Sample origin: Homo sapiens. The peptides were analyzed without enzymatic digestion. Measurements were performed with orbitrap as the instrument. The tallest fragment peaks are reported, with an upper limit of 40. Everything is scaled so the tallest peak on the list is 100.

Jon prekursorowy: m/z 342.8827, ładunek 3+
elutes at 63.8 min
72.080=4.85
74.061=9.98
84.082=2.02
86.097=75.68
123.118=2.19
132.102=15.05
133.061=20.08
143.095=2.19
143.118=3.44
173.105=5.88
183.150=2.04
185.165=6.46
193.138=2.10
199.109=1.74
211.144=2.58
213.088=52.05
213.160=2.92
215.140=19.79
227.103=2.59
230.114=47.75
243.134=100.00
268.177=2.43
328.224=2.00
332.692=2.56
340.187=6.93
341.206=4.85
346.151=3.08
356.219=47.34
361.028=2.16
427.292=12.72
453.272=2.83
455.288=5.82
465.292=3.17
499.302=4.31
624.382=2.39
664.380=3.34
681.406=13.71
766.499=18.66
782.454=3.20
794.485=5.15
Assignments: 132.10 [y1] | 624.38 [b5] | 681.41 [b6] | 341.21 [b6++] | 794.49 [b7] | 215.14 [y2-H2O] | 328.22 [y3-H2O] | 268.18 [b2-NH3] | 664.38 [b6-NH3] | 332.69 [b6-NH3++] | 766.50 [a7] | 340.19 [int(PEL)] | 74.06 [immonium T] | 84.08 [immonium K-NH3] | 86.10 [immonium L/I]
Peptide call: KRPELGLTL (confidence 99%)
Modifications: none
Formula: C46H83N13O13
Share of listed intensity explained: 35%
Cleavages seen: 4 of 8
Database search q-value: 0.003
From protein: Glycogenin-2 (GYG2, O15488)
Position in protein: 109-117
Residues whose order the peaks leave open: K1-L5